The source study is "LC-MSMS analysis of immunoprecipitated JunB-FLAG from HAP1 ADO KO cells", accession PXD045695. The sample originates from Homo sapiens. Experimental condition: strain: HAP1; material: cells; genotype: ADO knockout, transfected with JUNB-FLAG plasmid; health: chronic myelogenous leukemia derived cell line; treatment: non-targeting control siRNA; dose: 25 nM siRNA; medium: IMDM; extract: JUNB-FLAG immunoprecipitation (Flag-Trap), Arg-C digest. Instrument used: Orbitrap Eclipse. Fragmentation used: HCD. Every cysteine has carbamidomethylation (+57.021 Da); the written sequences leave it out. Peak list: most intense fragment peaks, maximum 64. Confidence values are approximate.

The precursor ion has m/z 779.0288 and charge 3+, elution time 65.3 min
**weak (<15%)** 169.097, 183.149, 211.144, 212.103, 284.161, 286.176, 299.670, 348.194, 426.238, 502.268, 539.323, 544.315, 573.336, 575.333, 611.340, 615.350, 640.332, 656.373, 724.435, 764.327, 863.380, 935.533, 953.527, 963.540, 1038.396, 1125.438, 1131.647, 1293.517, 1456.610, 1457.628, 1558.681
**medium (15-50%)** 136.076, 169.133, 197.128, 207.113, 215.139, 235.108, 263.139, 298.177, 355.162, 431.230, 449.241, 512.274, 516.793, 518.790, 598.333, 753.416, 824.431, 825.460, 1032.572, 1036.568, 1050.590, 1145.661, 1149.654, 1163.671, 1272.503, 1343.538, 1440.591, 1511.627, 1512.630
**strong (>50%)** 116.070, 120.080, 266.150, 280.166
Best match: YAITIAFSCNPDHGIEDPAFP
P(correct): 0.90
Mods: only the fixed ones; Chemical formula: C106H151N25O33S; Bonds covered: 6 of 20; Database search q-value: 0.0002; From protein: 2-oxoglutarate and iron-dependent oxygenase domain-containing protein 3 (OGFOD3, Q6PK18); Observed mass: 2334.065 Da; Order not shown by the fragments: Y1-A2, I5-D17, P18-A19
Matched peaks: 116.070 is y1 | 120.080 is imm. F | 263.139 is y2 | 431.230 is y4 | 235.108 is b2 | 449.241 is b4 | 207.113 is a2 | 136.076 is imm. Y | 544.315 is b5-H2O | 348.194 is b3 | 286.176 is int. AIT | 615.350 is b6-H2O